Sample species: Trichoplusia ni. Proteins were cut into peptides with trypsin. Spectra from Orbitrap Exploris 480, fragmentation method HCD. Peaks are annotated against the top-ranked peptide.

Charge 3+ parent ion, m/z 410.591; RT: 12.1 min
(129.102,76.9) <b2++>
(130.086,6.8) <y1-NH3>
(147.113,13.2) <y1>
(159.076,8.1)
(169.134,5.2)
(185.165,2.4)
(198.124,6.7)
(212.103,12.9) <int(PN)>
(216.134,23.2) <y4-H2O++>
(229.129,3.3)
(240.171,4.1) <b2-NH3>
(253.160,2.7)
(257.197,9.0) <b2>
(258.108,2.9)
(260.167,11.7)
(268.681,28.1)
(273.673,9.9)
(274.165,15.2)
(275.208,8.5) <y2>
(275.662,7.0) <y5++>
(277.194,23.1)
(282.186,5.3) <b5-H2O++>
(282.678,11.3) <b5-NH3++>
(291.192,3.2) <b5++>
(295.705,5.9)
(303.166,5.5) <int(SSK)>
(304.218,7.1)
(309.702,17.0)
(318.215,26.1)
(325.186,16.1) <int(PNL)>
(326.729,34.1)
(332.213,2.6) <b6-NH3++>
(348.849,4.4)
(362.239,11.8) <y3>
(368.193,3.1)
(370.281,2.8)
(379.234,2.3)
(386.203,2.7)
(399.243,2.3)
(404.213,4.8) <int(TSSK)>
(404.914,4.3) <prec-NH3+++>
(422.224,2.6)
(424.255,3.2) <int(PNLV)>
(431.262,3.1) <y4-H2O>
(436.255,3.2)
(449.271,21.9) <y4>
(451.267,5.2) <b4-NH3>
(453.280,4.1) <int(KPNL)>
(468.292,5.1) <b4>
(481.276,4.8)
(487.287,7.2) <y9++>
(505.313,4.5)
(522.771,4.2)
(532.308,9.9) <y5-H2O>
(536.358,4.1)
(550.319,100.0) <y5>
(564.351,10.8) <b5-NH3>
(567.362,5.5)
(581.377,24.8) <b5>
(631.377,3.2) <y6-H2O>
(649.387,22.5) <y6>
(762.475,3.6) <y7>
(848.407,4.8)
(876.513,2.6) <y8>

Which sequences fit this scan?
KKPNLVTSSKK 0.99